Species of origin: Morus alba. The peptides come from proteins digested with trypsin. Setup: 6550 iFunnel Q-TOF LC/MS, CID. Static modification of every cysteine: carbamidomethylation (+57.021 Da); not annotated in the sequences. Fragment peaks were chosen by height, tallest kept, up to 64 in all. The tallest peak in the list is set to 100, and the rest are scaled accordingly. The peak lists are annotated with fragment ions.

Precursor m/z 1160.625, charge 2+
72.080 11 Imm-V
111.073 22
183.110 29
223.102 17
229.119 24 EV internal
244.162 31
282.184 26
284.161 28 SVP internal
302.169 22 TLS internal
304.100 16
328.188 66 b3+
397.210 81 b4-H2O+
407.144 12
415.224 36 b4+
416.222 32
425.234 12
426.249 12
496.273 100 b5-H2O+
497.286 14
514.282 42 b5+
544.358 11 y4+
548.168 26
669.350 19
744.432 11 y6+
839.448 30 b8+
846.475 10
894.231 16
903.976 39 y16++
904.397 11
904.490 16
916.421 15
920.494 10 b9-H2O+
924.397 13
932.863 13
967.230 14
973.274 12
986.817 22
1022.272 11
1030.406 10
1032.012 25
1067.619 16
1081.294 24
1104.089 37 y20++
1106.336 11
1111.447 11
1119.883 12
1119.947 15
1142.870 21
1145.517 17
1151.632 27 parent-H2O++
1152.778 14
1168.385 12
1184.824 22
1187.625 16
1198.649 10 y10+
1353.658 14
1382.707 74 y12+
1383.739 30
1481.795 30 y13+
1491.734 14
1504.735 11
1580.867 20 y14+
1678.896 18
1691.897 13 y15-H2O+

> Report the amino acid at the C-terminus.
K = lysine.

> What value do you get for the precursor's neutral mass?
2319.235 Da, obtained as 2 × (m/z − 1.00728).

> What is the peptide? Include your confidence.
1) [+42.0106]-ATLSVPEVVPSPLEDAEQLRK, near certain, 99%

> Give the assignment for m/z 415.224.
Assignment for m/z 415.224: b4+, i.e. the first 4 residues (ATLS), charge 1+.

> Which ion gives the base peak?
m/z 496.273 represents b5-H2O+, namely the first 5 residues (ATLSV), charge 1+ after loss of water.

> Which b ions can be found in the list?
b3, b4, b5 and b8.

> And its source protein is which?
Annexin (L484_022108, W9QYY2, Morus notabilis), residues 2 to 22.